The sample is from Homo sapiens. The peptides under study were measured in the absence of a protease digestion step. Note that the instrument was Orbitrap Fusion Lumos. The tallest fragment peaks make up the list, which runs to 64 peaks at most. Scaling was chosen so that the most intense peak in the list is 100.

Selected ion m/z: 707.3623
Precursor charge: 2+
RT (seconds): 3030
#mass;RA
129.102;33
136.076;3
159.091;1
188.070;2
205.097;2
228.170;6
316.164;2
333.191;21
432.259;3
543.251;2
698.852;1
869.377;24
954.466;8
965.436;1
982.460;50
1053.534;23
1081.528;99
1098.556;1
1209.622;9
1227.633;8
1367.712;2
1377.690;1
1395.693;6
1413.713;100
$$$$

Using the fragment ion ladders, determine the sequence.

The precursor sits at m/z 707.3623 with charge 2+, so the neutral mass is 1412.710 Da.

The y-ion series, read from the C-terminus, with a start of 19.018 (water plus a proton):
y1 205.097: +186.079 = W
y2 333.191: +128.094 = K
y3 432.259: +99.068 = V
Interval from the last y ion to the full peptide (MH+): 981.46 = a gap (residues unknown)

b ladder, starting at 1.007 for a proton, read from the N-terminus:
b? 543.251: +542.244 = a gap (residues unknown)
b? 869.377: +326.126 = possibly Y + Y
b? 982.460: +113.083 = L/I
b? 1081.528: +99.068 = V
b? 1209.622: +128.094 = K
MH+ minus water minus the last b ion: 186.08 = W

Reading, N- to C-terminus: <542.244><326.126>LVKW (unresolved stretches are given as masses). L is written for L/I.

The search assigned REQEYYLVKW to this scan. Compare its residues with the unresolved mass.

542.244 Da is REQE, whose residues add up to 542.245.
326.126 Da is YY, whose residues add up to 326.127.
Whole peptide: calculated 1412.709 Da, measured 1412.710.

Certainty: near certain
Fragment matches:
136.076: immonium Y
159.091: immonium W
205.097: y1
228.170: internal VK
316.164: y2-NH3
333.191: y2
432.259: y3
543.251: b4
698.852: precursor-NH3^2
869.377: b6
954.466: a7
965.436: b7-NH3
982.460: b7
1053.534: a8
1081.528: b8
1209.622: b9
1413.713: precursor